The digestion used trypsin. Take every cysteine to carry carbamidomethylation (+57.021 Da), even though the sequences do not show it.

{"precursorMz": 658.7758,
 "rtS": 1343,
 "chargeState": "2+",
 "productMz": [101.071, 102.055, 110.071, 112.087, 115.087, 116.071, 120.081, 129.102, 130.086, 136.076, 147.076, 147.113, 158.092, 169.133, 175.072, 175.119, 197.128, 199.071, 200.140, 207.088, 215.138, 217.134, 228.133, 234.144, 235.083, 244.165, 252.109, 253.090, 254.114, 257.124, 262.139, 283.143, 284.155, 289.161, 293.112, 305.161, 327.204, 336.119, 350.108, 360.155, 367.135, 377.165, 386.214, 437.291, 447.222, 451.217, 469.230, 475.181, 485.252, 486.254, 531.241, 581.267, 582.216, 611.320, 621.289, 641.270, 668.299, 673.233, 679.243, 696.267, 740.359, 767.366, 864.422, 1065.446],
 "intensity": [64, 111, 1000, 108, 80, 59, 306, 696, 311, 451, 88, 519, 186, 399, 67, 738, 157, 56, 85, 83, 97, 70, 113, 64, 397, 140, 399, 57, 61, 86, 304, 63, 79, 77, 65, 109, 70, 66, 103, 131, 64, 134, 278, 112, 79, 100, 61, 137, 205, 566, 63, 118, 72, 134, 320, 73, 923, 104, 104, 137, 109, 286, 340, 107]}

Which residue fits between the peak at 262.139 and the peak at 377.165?
The step is 115.026; aspartate (D) has residue mass 115.027 and matches it.

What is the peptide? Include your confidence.
NHDTNNPFDDK (confidence 99%)

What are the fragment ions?
y(1): 147.113
y(2): 262.139
y(3): 377.165
y(5): 621.289
y(9): 1065.446
b(2): 252.109
b(3): 367.135
b(6): 696.267
y(1)-H2O: 129.102
y(1)-NH3: 130.086
b(2)-NH3: 235.083
b(3)-NH3: 350.108
b(6)-NH3: 679.243
int PFD: 360.155
int PFDD: 475.181
imm. H: 110.071
imm. F: 120.081

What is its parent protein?
Putative membrane traffic protein (G4V9S3), residues 374 to 384.